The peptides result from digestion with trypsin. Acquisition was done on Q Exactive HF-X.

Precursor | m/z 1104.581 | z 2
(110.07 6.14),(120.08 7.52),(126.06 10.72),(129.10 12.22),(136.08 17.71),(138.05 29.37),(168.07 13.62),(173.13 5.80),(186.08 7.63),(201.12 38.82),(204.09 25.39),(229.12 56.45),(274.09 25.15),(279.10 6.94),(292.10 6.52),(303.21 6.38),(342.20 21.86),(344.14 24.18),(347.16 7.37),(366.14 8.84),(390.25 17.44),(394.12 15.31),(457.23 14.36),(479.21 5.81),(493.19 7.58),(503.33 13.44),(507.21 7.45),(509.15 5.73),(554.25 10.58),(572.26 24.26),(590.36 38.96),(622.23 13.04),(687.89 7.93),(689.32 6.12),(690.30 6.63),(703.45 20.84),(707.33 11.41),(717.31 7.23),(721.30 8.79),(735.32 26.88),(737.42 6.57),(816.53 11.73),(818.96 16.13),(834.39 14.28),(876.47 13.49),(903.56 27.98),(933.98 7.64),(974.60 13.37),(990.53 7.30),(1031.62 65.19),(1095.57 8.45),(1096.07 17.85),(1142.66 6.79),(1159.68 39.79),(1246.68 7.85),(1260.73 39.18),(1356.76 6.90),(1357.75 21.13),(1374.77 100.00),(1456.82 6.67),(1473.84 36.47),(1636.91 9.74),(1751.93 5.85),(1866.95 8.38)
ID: DLLDDYVNTQGASLLSLSRK
Match probability: 99%
Also possible: none in contention
Modifications: none | Chemical formula: C95H158N26O34 | Calculated mass: 2207.1434 Da | Explained intensity: 81% | Measured neutral mass: 2207.147 Da | Order taken from the database: D1-L2, R19-K20
Peak assignments: 129.10 [y1-18], 136.08 [Imm-Y], 201.12 [a2], 229.12 [b2], 279.10 [internal-DY], 303.21 [y2], 342.20 [b3], 344.14 [internal-LDD], 390.25 [y3], 394.12 [internal-DDY], 457.23 [b4], 493.19 [internal-DDYV], 503.33 [y4], 507.21 [internal-LDDY], 554.25 [b5-18], 572.26 [b5], 590.36 [y5], 687.89 [y13^2], 703.45 [y6], 707.33 [a6], 717.31 [b6-18], 735.32 [b6], 737.42 [y14^2], 816.53 [y7], 818.96 [y15^2], 834.39 [b7], 876.47 [y16^2], 903.56 [y8], 933.98 [y17^2], 974.60 [y9], 990.53 [y18^2], 1031.62 [y10], 1095.57 [precursor-18^2], 1096.07 [precursor-17^2], 1142.66 [y11-17], 1159.68 [y11], 1260.73 [y12], 1356.76 [y13-18], 1357.75 [y13-17], 1374.77 [y13], 1456.82 [y14-17], 1473.84 [y14], 1636.91 [y15], 1751.93 [y16], 1866.95 [y17]